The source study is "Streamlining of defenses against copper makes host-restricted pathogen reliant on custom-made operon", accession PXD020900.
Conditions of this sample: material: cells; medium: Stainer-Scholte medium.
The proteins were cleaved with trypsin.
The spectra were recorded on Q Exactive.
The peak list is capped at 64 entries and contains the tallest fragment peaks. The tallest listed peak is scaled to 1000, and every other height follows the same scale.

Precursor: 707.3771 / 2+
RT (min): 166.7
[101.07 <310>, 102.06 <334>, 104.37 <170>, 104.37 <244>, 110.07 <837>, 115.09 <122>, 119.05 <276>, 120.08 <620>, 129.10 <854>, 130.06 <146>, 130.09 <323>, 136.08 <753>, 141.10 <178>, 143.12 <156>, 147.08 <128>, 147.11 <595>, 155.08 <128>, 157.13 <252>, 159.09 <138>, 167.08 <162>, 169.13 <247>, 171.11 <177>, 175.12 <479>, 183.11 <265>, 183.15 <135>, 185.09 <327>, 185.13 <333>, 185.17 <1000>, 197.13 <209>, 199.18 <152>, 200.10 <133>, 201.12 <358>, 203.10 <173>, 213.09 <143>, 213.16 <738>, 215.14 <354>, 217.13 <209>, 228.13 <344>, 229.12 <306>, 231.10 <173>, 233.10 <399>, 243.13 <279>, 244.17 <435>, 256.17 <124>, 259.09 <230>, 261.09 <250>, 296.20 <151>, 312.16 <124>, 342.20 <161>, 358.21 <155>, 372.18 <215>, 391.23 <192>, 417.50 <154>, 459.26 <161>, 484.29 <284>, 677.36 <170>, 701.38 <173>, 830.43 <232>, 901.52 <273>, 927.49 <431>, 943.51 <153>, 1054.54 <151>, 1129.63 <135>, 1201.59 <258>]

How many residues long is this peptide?
12 residues in total.

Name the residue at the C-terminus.
Lysine, written K.

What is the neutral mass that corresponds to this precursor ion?
The calculation (m/z − 1.00728) × 2 returns 1412.740 Da.

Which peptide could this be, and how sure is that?
VLEEIEEITNPK, high

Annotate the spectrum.
147.11,y1+
244.17,y2+
358.21,y3+
459.26,y4+
701.38,y6+
830.43,y7+
943.51,y8+
1201.59,y10+
213.16,b2+
342.20,b3+
129.10,y1-H2O+
130.09,y1-NH3+
1054.54,y9-H2O+
185.17,a2+
372.18,internal LEE
102.06,Imm-E

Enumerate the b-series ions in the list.
b2 and b3.

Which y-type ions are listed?
y1, y2, y3, y4, y6, y7, y8 and y10.